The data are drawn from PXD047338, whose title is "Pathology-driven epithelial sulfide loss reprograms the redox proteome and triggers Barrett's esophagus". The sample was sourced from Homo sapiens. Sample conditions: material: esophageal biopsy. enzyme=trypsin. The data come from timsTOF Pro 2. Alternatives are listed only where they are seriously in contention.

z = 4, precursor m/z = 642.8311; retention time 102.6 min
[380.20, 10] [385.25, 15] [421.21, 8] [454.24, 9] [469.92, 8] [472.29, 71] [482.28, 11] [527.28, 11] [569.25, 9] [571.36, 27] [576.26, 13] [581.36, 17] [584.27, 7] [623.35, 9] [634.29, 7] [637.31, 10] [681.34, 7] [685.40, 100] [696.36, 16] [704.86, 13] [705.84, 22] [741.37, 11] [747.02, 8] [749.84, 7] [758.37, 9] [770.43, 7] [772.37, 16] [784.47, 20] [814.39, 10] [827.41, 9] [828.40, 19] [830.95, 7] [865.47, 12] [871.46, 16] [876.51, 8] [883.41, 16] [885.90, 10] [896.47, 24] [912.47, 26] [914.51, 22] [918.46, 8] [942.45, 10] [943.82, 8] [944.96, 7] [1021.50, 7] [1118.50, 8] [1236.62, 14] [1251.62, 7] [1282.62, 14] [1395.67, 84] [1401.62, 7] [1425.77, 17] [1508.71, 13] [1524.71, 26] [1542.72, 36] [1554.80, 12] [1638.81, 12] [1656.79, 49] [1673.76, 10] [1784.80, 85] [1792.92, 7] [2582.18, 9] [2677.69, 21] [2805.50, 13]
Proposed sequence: LHEW[Dioxidation]TKPENLDFIEVNVSLPR (0.85)
Monoisotopic mass: 2567.3020 Da; Mass error: -2.6 ppm; Explained intensity: 42%; Backbone bonds with an ion: 11 of 20; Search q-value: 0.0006; Protein: Leukocyte elastase inhibitor (SERPINB1, P30740); Residues: 255-275; Order not shown by the fragments: L1-E3, W4-K6, P7-N9, L10-D11, L19-R21
Peak labels: {"685.40": "y6", "1395.67": "b11", "472.29": "y4", "1542.72": "b12", "571.36": "y5", "1524.71": "b12-18", "896.47": "y8-17", "784.47": "y7", "828.40": "b13^2+", "871.46": "y15^2+", "385.25": "y3", "942.45": "b15^2+", "380.20": "b3", "827.41": "b6", "584.27": "b9^2+"}